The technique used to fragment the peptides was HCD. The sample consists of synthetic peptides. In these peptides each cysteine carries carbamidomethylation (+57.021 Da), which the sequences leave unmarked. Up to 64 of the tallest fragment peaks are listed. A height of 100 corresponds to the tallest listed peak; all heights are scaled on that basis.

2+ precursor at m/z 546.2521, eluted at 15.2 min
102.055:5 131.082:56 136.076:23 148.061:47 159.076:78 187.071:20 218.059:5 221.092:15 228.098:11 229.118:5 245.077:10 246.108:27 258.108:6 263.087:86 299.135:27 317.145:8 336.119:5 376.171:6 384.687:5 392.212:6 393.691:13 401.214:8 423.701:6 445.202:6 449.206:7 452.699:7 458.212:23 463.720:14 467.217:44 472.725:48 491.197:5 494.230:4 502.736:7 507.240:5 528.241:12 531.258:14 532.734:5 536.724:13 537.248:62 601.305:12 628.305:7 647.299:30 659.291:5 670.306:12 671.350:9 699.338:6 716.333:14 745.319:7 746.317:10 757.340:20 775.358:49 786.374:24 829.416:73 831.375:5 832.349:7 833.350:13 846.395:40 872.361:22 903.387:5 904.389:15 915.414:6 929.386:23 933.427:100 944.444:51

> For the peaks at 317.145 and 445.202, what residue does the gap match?
A gap of 128.057 fits glutamine (Q), residue mass 128.059.

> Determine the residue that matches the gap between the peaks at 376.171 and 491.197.
The interval measures 115.026 and matches aspartate (D), residue mass 115.027.

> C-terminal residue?
Glutamate [E].

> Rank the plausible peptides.
SASAQRDLDE
Match probability: 99%

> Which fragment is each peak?
mz,ion
102.06,imm E
131.08,a2
148.06,y1
159.08,b2
228.10,b3-H2O
229.12,int. DL
245.08,y2-H2O
246.11,b3
263.09,y2
299.14,b4-H2O
317.15,b4
376.17,y3
423.70,y7++
445.20,b5
458.21,y8-H2O++
463.72,b9-H2O++
467.22,y8++
472.73,b9++
491.20,y4
502.74,y9++
537.25,precursor-H2O++
601.31,b6
647.30,y5
716.33,b7
757.34,y6-H2O
775.36,y6
829.42,b8
846.40,y7
915.41,y8-H2O
933.43,y8
944.44,b9

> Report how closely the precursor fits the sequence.
Error in ppm: +0.5 (calculated m/z 546.2518).